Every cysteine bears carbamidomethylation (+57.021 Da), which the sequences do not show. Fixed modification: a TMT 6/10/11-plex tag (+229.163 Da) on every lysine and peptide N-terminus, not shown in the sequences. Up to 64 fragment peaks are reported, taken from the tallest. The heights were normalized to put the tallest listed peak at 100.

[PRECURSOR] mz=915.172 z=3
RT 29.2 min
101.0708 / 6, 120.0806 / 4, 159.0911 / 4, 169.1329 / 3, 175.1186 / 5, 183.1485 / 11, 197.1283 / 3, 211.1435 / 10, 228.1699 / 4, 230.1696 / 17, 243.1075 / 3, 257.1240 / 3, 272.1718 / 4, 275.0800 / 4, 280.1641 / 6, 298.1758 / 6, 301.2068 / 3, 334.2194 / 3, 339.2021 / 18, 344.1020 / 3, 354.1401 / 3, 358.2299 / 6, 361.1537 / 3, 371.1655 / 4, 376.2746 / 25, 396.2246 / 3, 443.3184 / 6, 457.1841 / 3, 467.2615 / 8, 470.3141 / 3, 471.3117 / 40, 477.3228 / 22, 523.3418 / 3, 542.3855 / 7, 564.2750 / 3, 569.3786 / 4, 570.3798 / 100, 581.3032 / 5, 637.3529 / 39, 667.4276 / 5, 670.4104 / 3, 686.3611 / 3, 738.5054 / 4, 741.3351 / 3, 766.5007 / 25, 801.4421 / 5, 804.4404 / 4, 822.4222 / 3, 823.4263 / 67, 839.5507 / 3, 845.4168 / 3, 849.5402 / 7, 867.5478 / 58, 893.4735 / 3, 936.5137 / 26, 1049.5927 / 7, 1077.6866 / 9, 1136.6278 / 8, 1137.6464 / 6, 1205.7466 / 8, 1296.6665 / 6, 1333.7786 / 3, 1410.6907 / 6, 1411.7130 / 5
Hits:
1) AGIVPVTPLQQNCSLIWCTK (confident, 99%)
Share of listed intensity explained: 88% | Cleavages seen: 18 of 19 | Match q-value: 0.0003
Explained peaks:
101.0708,Q immonium
159.0911,W immonium
169.1329,VP-CO internal
183.1485,PL-CO internal
197.1283,VP internal
211.1435,PL internal
230.1696,tag ion
243.1075,QN internal
257.1240,QQ internal
275.0800,NC internal
280.1641,PVT-H2O internal
298.1758,PVT internal
301.2068,b_1
339.2021,PLQ internal
358.2299,b_2
361.1537,CSL internal
371.1655,QQN internal
376.2746,y_1
443.3184,a_3
467.2615,PLQQ internal
471.3117,b_3
477.3228,y_2
542.3855,a_4
570.3798,b_4
581.3032,PLQQN internal
637.3529,y_3
667.4276,b_5
738.5054,a_6
741.3351,PLQQNC internal
766.5007,b_6
823.4263,y_4
839.5507,a_7
849.5402,b_7-H2O
867.5478,b_7
936.5137,y_5
1049.5927,y_6
1077.6866,b_9
1136.6278,y_7
1205.7466,b_10
1296.6665,y_8
1410.6907,y_9

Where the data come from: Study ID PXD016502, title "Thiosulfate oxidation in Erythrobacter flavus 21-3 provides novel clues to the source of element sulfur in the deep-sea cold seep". Source organism: Qipengyuania flava. Digest: trypsin. Instrument and fragmentation method: Q Exactive Plus, HCD.